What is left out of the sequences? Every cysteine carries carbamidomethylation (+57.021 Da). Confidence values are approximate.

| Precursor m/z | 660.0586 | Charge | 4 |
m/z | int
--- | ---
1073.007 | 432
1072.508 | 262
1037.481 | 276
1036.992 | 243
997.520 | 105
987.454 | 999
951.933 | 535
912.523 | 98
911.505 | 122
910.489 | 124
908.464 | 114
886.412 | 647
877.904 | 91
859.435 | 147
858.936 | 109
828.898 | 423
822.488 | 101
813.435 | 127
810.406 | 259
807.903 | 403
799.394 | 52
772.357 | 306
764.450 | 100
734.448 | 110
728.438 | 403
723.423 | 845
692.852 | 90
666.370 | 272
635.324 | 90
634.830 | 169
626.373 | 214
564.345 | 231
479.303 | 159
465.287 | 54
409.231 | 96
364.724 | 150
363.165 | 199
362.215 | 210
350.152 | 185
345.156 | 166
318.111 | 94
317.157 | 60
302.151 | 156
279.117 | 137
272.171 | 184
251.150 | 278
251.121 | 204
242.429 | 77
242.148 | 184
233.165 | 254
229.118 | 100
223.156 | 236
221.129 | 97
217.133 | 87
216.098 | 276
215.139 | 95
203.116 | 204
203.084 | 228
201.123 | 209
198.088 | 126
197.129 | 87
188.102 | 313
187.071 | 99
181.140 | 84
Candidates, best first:
1) NTFMAVAMDLCDRDSPFGSIHPR (prob. 99%)
Modifications: only the fixed ones
Molecular formula: C112H173N33O35S3
Calculated mass: 2636.1934 Da
Matched intensity: 60%
Backbone bonds with an ion: 16 of 22
Protein: Sialate O-acetylesterase (SIAE, Q9HAT2)
Species: Homo sapiens
Residues the ladder does not order: N1-T2, C11-D12, R13-D14, G18-I20, P22-R23
Peaks accounted for:
  987.454 y17++
  886.412 y15++
  951.933 y16++
  1073.007 y19++ isotope
  828.898 y14++
  188.102 a2+
  772.357 y13++
  251.150 IH internal
  216.098 b2+
  666.370 y6+
  1072.508 y19++
  1036.992 y18++
  223.156 IH-CO internal
  203.084 MA internal
  201.123 SI internal
  251.121 FM-CO internal
  363.165 b3+
  350.152 FMA internal
  242.148 AVA internal
  272.171 y2+
  634.830 y11++
  345.156 b3-H2O+
  302.151 MAV internal
  279.117 FM internal
  813.435 y7+
  198.088 b2-H2O+
  910.489 y8+
  997.520 y9+
  229.118 DL internal
  409.231 y3+
  318.111 AMD internal
  877.904 y15-NH3++

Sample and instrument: The material is from Homo sapiens. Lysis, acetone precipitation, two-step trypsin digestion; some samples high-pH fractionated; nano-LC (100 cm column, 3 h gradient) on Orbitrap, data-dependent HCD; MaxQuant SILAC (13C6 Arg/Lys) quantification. Recorded for this sample: strain: HCA2-hTert; material: primary fibroblasts; genotype: ATG7 knockout; treatment: heavy SILAC labeling (13C6 Arg, 13C6 Lys); time: 6 days of labeling; medium: SILAC MEM with 15% dialyzed FBS; setting: confluent quiescent culture. Fragmentation = HCD.